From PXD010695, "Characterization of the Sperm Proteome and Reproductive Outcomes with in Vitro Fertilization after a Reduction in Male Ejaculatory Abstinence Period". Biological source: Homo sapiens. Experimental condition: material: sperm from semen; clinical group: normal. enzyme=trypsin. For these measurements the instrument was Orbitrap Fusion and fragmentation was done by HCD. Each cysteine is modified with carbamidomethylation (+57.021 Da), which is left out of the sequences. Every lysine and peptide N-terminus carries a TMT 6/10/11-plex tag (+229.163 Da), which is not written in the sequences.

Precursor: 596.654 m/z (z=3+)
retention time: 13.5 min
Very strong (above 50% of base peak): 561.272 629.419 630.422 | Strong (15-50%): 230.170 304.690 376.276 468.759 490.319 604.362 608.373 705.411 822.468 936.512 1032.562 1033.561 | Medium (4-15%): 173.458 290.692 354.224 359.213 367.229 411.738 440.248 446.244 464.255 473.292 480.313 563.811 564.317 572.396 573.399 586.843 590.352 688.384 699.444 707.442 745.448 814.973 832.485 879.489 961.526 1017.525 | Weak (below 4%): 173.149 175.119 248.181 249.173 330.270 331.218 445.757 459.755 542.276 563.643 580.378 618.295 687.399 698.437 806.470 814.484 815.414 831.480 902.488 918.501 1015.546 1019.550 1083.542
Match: HLQVDGGM[Oxidation]TNNK - 0.99
Modifications: oxidation on M8; Elemental formula: C69[13C]8H128N20[15N]2O24S; Share of listed intensity explained: 40%; Bond coverage: 11 of 11; Protein: Glycerol kinase 2 (GK2, Q14410); Residues: 421-432; Precursor neutral mass: 1786.940 Da; Order not fixed by the main ion series: none
Interpreted peaks:
- 376.276: y1 +K
- 490.319: y2 +N
- 604.362: y3 +N
- 705.411: y4 +T
- 367.229: b1 +H
- 480.313: b2 +L
- 608.373: b3 +Q
- 304.690: b3(2+)
- 707.442: b4 +V
- 354.224: b4(2+)
- 822.468: b5 +D
- 411.738: b5(2+)
- 879.489: b6 +G
- 440.248: b6(2+)
- 936.512: b7 +G
- 468.759: b7(2+)
- 1083.542: b8 +M[Oxidation]
- 542.276: b8(2+)
- 473.292: y2-NH3
- 687.399: y4-H2O
- 688.384: y4-NH3
- 902.488: y7-CH4SO
- 918.501: b7-H2O
- 459.755: b7-H2O(2+)
- 1019.550: b8-CH4SO
- 580.378: a3
- 230.170: intact tag